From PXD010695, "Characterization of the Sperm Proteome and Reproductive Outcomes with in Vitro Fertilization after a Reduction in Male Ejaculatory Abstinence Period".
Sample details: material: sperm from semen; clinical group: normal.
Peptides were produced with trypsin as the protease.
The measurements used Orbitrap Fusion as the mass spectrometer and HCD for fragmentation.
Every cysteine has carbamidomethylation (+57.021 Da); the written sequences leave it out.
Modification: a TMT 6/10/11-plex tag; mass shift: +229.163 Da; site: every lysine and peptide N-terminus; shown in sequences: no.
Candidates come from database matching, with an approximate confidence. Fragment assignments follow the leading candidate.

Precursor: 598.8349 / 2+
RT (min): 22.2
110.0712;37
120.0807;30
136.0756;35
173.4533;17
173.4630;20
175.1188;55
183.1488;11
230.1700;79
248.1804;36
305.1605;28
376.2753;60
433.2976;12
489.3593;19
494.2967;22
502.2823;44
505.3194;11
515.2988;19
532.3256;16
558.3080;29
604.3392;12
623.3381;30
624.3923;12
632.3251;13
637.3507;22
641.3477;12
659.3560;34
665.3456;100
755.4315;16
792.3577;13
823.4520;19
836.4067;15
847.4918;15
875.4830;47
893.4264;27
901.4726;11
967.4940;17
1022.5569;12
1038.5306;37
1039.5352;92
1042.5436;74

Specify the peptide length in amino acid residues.
It contains 8 residues.

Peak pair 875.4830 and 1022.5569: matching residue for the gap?
With a residue mass of 147.0684, phenylalanine (F) matches the gap of 147.0739.

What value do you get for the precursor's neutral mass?
1195.655 Da, which is the difference m/z − 1.00728 multiplied by 2.

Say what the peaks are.
| m/z | ion |
|---|---|
| 175.1188 | y1 |
| 532.3256 | y4 |
| 823.4520 | y6 |
| 502.2823 | b3 |
| 665.3456 | b4 |
| 875.4830 | b6 |
| 1022.5569 | b7 |
| 305.1605 | y2-NH3 |
| 515.2988 | y4-NH3 |
| 637.3507 | a4 |
| 847.4918 | a6 |
| 120.0807 | imm. F |
| 136.0756 | imm. Y |
| 230.1700 | intact tag |

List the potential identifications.
- GSQYPIFR (confidence 0.99)

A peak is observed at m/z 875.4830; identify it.
m/z 875.4830 is labelled b6, which refers to the first 6 residues (GSQYPI), charge 1+.

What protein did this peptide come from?
Thrombospondin type-1 domain-containing protein 4 (THSD4, Q6ZMP0), residues 636 to 643.